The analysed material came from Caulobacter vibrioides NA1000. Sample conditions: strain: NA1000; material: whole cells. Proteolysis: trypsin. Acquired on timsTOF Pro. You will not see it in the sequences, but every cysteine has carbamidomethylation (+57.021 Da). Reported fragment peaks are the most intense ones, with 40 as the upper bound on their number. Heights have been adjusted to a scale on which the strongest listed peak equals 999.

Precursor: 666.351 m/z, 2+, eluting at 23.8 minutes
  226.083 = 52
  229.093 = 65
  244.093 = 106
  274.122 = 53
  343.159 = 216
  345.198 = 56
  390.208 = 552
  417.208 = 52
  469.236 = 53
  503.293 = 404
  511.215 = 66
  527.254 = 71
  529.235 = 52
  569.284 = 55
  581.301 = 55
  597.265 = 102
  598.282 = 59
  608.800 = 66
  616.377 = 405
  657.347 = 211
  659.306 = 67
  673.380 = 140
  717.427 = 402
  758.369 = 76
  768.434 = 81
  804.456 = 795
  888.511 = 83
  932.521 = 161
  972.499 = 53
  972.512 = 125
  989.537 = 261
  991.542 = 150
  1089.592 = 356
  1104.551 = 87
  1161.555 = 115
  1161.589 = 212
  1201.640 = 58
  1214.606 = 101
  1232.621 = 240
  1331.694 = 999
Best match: VAGDGQSTLINTR 99%
Modifications: none; Explained intensity: 75%; Bond coverage: 10 of 12; Protein: TonB-dependent receptor (CCNA_03249, A0A0H3CBW4); Position in protein: 466-478; Species: Caulobacter vibrioides
Interpreted peaks:
internal AGD	244.093
b4	343.159
y3	390.208
y4	503.293
b6-NH3	511.215
y11^2	581.301
b7-H2O	597.265
y5	616.377
precursor-H2O^2	657.347
y6	717.427
y7	804.456
y8	932.521
y9-NH3	972.512
y9	989.537
y10	1104.551
y11	1161.589
y12-H2O	1214.606
y12	1232.621
precursor	1331.694